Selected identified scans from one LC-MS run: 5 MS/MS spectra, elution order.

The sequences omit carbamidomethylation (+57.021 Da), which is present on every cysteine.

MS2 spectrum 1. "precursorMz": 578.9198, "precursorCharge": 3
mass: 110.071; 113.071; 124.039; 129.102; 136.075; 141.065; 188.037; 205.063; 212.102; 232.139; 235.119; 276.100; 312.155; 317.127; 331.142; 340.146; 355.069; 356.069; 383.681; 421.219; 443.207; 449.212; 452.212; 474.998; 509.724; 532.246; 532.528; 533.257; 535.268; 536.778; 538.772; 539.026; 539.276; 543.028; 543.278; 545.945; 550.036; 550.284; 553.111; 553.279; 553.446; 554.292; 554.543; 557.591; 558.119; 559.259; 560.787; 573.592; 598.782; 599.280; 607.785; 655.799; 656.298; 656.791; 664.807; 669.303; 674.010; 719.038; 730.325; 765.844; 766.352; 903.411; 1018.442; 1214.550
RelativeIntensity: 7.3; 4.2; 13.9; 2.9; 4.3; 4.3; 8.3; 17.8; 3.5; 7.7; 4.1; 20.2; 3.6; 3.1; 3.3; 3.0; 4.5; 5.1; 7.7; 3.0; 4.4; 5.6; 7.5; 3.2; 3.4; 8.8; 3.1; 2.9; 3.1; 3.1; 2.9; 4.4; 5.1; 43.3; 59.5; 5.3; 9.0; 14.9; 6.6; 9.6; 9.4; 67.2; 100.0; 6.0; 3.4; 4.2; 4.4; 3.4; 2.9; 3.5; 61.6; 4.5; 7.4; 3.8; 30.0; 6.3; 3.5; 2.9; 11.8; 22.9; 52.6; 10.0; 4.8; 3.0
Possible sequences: {"GM[Oxidation]AMNPVDHPHGGGEGR": "99%"}
Precursor mass error: +0.8 ppm; Explained intensity: 44%
Labelled peaks: 110.071 (Imm-H), 141.065 (b2-CH4SO), 205.063 (b2), 212.102 (b3-CH4SO), 232.139 (y2), 235.119 (internal HP), 276.100 (b3), 312.155 (internal PVD), 317.127 (internal AMN), 383.681 (y8++), 443.207 (y9-H2O++), 449.212 (internal PVDH), 452.212 (y9++), 509.724 (y10++), 532.246 (y6), 559.259 (y11++), 598.782 (y12-H2O++), 599.280 (y12-H2O++ 13C), 607.785 (y12++), 655.799 (y13-H2O++), 656.298 (y13-NH3++), 664.807 (y13++), 669.303 (y7), 730.325 (y14++), 765.844 (y15++), 766.352 (y8), 903.411 (y9), 1018.442 (y10), 1214.550 (y12)

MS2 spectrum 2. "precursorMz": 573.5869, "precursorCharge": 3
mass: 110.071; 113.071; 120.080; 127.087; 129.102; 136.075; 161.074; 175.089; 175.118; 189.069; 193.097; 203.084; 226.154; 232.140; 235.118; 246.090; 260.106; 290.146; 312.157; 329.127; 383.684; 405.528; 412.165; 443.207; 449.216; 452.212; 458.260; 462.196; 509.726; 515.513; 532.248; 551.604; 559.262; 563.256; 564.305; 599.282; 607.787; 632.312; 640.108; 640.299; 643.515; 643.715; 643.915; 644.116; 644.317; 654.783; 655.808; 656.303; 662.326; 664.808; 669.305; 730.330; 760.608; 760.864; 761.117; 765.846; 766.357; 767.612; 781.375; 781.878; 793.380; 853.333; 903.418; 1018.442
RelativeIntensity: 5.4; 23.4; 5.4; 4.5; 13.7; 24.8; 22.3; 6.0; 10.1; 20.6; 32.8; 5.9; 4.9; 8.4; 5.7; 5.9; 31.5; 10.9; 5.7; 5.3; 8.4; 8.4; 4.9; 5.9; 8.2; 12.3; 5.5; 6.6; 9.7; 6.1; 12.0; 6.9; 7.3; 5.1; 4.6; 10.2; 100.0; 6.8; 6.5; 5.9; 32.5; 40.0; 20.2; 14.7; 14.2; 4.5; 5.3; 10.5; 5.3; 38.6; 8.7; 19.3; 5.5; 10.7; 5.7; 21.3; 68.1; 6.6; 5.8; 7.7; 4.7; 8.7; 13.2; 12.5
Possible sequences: {"GMAMNPVDHPHGGGEGR": "99%"}
Precursor mass error: -1.4 ppm; Explained intensity: 54%
Labelled peaks: 110.071 (Imm-H), 161.074 (a2), 175.089 (internal MA-CO), 175.118 (y1), 189.069 (b2), 203.084 (internal MA), 232.140 (y2), 235.118 (internal HP), 246.090 (internal MN), 260.106 (b3), 312.157 (internal PVD), 383.684 (y8++), 443.207 (y9-H2O++), 449.216 (internal PVDH), 452.212 (y9++), 509.726 (y10++), 532.248 (y6), 559.262 (y11++), 607.787 (y12++), 655.808 (y13-H2O++), 664.808 (y13++), 669.305 (y7), 730.330 (y14++), 765.846 (y15++), 766.357 (y8), 903.418 (y9), 1018.442 (y10)

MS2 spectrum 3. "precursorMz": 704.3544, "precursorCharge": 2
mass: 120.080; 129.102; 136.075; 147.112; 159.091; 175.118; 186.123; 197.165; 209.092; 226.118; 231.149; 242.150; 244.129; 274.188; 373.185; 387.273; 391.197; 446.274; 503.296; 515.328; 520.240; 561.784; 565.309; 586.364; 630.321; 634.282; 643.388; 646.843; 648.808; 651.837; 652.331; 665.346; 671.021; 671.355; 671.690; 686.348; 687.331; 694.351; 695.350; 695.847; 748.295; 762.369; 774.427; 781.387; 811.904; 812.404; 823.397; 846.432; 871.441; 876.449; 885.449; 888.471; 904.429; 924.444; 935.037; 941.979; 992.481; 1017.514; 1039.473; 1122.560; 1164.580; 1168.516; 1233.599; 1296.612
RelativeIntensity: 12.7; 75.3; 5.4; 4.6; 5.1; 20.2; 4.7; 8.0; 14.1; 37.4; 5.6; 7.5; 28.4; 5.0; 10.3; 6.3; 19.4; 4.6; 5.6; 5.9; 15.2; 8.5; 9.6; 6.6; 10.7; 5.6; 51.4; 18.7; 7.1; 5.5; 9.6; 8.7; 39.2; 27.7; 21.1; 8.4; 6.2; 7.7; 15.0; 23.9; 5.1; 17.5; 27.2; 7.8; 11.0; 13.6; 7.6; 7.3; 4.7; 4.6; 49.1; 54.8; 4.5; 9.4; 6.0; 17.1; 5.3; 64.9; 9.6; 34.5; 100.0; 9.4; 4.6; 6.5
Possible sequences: {"DKFENMGAQLVR": "99%"}
Precursor mass error: -2.4 ppm; Explained intensity: 51%
Labelled peaks: 120.080 (Imm-F), 175.118 (y1), 226.118 (b2-H2O), 242.150 (internal QL), 244.129 (b2), 274.188 (y2), 373.185 (b3-H2O), 387.273 (y3), 391.197 (b3), 515.328 (y4), 520.240 (b4), 586.364 (y5), 634.282 (b5), 643.388 (y6), 646.843 (y11++), 695.350 (precursor-H2O++), 695.847 (precursor-NH3++), 748.295 (b6-NH3), 774.427 (y7), 871.441 (y8-NH3), 888.471 (y8), 1017.514 (y9), 1164.580 (y10), 1233.599 (b11)

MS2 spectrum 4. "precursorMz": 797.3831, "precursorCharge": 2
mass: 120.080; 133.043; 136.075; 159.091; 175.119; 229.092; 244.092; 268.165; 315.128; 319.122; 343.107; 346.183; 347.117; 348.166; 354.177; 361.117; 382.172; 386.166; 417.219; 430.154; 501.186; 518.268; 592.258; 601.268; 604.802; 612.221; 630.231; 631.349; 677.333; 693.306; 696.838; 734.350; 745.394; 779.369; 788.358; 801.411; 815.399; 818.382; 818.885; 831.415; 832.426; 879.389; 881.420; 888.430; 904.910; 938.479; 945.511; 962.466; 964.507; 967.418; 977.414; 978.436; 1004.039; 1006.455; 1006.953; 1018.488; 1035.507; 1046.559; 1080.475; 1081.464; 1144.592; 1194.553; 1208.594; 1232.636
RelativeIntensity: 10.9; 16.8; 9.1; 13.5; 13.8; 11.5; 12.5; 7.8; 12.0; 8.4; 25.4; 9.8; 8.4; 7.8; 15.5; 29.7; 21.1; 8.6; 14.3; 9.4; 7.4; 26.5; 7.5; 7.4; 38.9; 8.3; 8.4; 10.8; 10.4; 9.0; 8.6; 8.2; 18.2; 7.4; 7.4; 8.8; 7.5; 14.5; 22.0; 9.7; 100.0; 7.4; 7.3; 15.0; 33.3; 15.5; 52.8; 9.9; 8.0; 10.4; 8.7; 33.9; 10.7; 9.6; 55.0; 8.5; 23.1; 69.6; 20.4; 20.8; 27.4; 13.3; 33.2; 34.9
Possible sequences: {"AGDAAPM[Oxidation]AYVELVDR": "90%"}
Precursor mass error: +0.7 ppm; Explained intensity: 14%
Labelled peaks: 136.075 (Imm-Y), 175.119 (y1), 244.092 (b3), 315.128 (b4), 386.166 (b5), 604.802 (y10++), 964.507 (y8), 1144.592 (y10-CH4SO), 1208.594 (y10)
Likely also present: EACWTISNITAGNR, charge 2, m/z 796.88; its peaks: 346.183 (y3), 361.117 (b3), 417.219 (y4), 518.268 (y5), 631.349 (y6), 745.394 (y7), 832.426 (y8), 945.511 (y9), 1046.559 (y10), 1232.636 (y11)

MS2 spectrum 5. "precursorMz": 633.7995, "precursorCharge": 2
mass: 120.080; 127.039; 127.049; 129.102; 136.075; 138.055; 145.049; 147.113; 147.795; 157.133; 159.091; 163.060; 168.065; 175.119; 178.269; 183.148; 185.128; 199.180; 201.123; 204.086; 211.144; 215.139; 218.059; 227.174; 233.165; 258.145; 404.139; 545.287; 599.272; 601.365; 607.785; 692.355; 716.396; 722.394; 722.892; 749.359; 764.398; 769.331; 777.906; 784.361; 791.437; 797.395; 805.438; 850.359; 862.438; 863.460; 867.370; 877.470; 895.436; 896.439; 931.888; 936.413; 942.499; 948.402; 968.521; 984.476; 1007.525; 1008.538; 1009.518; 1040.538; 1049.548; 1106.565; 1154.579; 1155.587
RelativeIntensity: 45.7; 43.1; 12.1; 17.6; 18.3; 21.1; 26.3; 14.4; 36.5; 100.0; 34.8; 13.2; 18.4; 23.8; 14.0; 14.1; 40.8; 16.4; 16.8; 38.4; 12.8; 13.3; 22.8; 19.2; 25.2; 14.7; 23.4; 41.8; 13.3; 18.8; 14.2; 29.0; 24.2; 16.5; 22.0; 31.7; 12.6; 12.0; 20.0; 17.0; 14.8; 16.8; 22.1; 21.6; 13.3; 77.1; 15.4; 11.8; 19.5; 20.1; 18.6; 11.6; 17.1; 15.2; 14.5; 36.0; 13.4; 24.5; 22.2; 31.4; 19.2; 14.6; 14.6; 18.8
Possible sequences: {"CGWFDAEILR": "99%"}
Precursor mass error: -1.5 ppm; Explained intensity: 21%
Labelled peaks: 120.080 (Imm-F), 159.091 (Imm-W), 175.119 (y1), 218.059 (b2), 404.139 (b3), 601.365 (y5), 716.396 (y6), 863.460 (y7), 1049.548 (y8), 1106.565 (y9)

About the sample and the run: The peptides come from proteins digested with trypsin. The spectra come from LTQ Orbitrap, and fragmentation was by HCD.